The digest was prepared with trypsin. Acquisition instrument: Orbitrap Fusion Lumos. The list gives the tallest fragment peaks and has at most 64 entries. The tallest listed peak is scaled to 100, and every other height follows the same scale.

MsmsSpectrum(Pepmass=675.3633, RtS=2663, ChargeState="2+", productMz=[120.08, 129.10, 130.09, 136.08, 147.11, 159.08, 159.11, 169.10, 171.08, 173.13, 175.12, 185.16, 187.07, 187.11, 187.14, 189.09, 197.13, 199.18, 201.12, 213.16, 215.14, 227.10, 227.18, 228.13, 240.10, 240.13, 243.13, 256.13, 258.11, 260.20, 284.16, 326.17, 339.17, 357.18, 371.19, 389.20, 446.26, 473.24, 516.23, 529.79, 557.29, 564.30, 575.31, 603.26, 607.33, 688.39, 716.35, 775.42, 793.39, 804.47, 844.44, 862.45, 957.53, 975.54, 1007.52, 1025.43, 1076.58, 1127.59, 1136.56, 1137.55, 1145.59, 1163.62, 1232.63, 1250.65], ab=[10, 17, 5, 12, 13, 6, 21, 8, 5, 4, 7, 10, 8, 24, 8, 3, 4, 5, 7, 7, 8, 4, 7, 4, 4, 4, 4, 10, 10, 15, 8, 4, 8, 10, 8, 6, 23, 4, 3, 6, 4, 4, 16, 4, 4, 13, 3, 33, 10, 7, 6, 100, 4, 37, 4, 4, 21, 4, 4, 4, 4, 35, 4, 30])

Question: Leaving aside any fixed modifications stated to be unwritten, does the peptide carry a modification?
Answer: No, there is none to report.

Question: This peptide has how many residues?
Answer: It contains 13 residues.

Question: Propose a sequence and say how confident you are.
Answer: VSSTLSSLEGELK
Match confidence: 0.99
Alternative assignments: none

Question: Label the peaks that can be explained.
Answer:
* 862.45 = y8
* 975.54 = y9
* 1163.62 = y11
* 775.42 = b8
* 1250.65 = y12
* 187.11 = b2
* 446.26 = y4
* 1076.58 = y10
* 159.11 = a2
* 129.10 = y1-H2O
* 575.31 = b6
* 260.20 = y2
* 688.39 = y6
* 147.11 = y1
* 256.13 = b3-H2O
* 357.18 = b4-H2O
* 187.07 = int(EG)
* 215.14 = int(TL)
* 169.10 = b2-H2O
* 187.14 = int(TL-CO)
* 201.12 = int(LS)
* 529.79 = y10-H2O++
* 844.44 = y8-H2O
* 389.20 = int(SSTL)
* 159.08 = int(EG-CO)
* 171.08 = int(ST-H2O)
* 130.09 = y1-NH3
* 197.13 = int(TL-H2O)
* 243.13 = int(LE)
* 1232.63 = y12-H2O
* 557.29 = b6-H2O
* 957.53 = y9-H2O
* 173.13 = int(LS-CO)
* 189.09 = int(ST)

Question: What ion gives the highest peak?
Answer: The peak at m/z 862.45 is assigned to y8, which represents the last 8 residues (SSLEGELK), charge 1+.

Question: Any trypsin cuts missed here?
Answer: No, none.